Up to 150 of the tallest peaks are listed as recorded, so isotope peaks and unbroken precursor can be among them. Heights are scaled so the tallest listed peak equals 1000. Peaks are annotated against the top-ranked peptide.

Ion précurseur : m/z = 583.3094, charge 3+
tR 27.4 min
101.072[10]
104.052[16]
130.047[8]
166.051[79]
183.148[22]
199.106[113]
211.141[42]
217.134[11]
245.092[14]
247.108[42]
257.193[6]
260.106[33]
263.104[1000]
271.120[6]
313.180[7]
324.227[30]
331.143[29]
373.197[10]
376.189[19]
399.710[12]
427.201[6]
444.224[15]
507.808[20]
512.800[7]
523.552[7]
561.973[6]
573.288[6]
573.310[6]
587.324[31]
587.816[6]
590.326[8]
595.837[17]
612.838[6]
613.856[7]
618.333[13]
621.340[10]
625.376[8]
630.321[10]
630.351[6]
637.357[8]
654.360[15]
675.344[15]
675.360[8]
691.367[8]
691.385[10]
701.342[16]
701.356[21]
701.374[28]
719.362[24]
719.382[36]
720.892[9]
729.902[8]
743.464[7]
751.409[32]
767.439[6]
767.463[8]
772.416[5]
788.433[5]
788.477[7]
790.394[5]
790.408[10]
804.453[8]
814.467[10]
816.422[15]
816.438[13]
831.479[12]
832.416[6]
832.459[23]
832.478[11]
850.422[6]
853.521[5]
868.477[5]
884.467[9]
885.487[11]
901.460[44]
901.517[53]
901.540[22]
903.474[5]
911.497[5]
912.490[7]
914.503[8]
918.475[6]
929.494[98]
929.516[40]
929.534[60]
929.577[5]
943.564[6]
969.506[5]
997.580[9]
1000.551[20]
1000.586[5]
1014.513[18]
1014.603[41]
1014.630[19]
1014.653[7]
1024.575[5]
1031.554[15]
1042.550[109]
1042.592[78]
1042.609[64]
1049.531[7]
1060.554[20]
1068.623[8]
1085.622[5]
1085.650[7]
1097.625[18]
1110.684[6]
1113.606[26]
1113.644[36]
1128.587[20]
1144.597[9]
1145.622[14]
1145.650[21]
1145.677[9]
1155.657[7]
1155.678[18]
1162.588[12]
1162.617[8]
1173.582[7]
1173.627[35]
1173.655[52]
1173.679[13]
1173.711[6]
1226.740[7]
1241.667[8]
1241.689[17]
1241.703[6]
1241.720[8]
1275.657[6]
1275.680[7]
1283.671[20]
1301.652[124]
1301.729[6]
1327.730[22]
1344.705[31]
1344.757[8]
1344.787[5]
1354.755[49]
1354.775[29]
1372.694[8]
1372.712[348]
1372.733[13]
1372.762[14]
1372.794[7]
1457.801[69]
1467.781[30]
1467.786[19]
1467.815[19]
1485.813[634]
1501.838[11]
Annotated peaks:
| m/z | ion |
|---|---|
| 166.051 | y1 +M[Oxidation] |
| 263.104 | y2 +P |
| 376.189 | y3 +L |
| 618.333 | b5 |
| 719.362 | b6 +T |
| 816.422 | b7 +P |
| 929.516 | b8 +L |
| 1042.592 | b9 +L |
| 1173.627 | b10 +M |
| 587.324 | b10^2+ |
| 1301.652 | b11 +Q |
| 1372.733 | b12 +A |
| 1485.813 | b13 +L |
| 199.106 | y2-CH4SO |
| 245.092 | y2-H2O |
| 1113.606 | y10-NH3 |
| 701.356 | b6-H2O |
| 399.710 | b7-H2O^2+ |
| 911.497 | b8-H2O |
| 912.490 | b8-NH3 |
| 1024.575 | b9-H2O |
| 512.800 | b9-H2O^2+ |
| 1155.657 | b10-H2O |
| 1283.671 | b11-H2O |
| 1354.755 | b12-H2O |
| 1467.786 | b13-H2O |
| 590.326 | a5 |
| 691.367 | a6 |
| 788.433 | a7 |
| 901.517 | a8 |
| 1014.603 | a9 |
| 1145.622 | a10 |
| 1457.801 | a13 |
| 561.973 | precursor-CH4SO^3+ |
| 183.148 | PL-CO internal |
| 211.141 | PL internal |
| 260.106 | MQ internal |
| 324.227 | PLL internal |
| 331.143 | MQA internal |
| 444.224 | LMQA internal |
| 654.360 | PLLMQA internal |
| 101.072 | imm Q |
| 104.052 | imm M |
| 587.816 | b10^2+ isotope |
Top candidate: KMRMATPLLMQALPM[Oxidation] (prob. 99%)
Molecular formula: C75H134N20O19S4
Precursor error: +2.7 ppm
Matched intensity: 59%
Bond coverage: 10 of 14
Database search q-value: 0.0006
Taxon: Homo sapiens
Neutral mass: 1746.906 Da
Order not shown by the fragments: K1-A5

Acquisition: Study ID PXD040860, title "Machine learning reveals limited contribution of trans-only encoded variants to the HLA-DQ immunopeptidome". The sample was prepared from Homo sapiens. Experimental condition: run type: fraction series; strain: IHW09023; material: HLA-homozygous B lymphoblastoid cells; medium: RPMI with 15% fetal bovine serum and sodium pyruvate; extract: HLA-DQ-bound peptides (SPVL3 antibody affinity eluate); fraction: RP-HPLC fraction 26. Undigested sample; no protease applied. Mass spectrometer: TripleTOF 5600.